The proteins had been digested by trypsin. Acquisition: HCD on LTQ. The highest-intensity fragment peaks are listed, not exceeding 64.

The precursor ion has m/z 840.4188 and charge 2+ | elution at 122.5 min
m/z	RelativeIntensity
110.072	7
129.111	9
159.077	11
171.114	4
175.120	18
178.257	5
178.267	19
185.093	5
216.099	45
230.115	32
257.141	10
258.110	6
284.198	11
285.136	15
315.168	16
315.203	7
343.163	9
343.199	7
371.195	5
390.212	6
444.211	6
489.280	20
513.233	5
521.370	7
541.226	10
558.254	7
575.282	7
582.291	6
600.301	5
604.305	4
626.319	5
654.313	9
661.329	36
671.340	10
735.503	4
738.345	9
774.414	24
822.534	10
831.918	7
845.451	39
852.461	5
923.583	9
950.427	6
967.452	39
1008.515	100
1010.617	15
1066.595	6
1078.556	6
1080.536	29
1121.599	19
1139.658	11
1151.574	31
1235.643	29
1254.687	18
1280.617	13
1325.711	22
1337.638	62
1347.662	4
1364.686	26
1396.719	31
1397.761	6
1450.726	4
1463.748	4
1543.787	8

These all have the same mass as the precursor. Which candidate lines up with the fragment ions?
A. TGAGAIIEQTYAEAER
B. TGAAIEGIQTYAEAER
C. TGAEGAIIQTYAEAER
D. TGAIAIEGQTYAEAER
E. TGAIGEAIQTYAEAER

Option E. Matched b and y fragment ions: 7 for A, 9 for B, 10 for C, 9 for D and 13 for E.

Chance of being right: 0.99
Identified fragments: 159.077 = b2, 175.120 = y1, 230.115 = b3, 258.110 = GEA internal, 315.203 = a4, 343.199 = b4, 371.195 = AIGE internal, 558.254 = y5-NH3, 575.282 = y5, 582.291 = b7-H2O, 600.301 = b7, 738.345 = y6, 950.427 = y8-NH3, 967.452 = y8, 1080.536 = y9, 1151.574 = y10, 1280.617 = y11, 1337.638 = y12, 1450.726 = y13